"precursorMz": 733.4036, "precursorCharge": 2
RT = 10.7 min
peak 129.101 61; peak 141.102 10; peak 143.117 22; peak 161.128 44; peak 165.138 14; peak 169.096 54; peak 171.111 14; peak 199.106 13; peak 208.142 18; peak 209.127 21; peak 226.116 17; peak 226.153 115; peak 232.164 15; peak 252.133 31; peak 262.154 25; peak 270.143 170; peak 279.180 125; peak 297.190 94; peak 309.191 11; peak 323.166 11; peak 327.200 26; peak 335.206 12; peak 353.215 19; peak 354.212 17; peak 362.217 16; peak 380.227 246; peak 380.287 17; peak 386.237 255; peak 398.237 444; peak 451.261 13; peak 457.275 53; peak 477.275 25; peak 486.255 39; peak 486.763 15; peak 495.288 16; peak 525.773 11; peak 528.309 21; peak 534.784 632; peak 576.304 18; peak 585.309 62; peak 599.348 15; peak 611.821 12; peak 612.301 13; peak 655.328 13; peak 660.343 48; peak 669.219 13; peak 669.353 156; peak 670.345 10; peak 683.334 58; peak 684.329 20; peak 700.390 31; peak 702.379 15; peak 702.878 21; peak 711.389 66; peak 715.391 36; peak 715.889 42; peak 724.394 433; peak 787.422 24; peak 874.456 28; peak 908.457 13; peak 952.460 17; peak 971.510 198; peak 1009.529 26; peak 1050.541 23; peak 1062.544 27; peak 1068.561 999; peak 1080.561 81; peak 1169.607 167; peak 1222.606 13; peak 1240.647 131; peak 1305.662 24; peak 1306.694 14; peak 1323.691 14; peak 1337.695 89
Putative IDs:
1) KPATPPSTAAAPGAKT | probable, 90%
PTMs: none; Calculated monoisotopic mass: 1464.7936 Da; Share of listed intensity explained: 79%; Bonds covered: 7 of 15; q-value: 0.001; Neutral mass: 1464.793 Da; Termini: one end was not made by the enzyme; Order not shown by the fragments: T8-T16
Peak assignments: 141.102 is PA-28 internal, 169.096 is PA internal, 171.111 is TP-28 internal, 199.106 is TP internal, 208.142 is b(2)-18, 209.127 is b(2)-17, 226.116 is APG internal, 226.153 is b(2), 252.133 is PAT-18 internal, 270.143 is PAT internal, 279.180 is b(3)-18, 297.190 is b(3), 354.212 is PGAK internal, 380.227 is b(4)-18, 398.237 is b(4), 477.275 is b(5)-18, 486.255 is y(11)(2+), 495.288 is b(5), 525.773 is y(12)-18(2+), 534.784 is y(12)(2+), 576.304 is y(13)-18(2+), 585.309 is y(13)(2+), 611.821 is y(14)-18(2+), 660.343 is y(15)-18(2+), 669.353 is y(15)(2+), 724.394 is precursor-18(2+), 787.422 is y(9), 874.456 is y(10), 971.510 is y(11), 1050.541 is y(12)-18, 1068.561 is y(12), 1169.607 is y(13), 1240.647 is y(14), 1337.695 is y(15)

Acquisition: Proteins were cut into peptides with trypsin. Fragmentation by HCD; spectra measured on Orbitrap Exploris 480.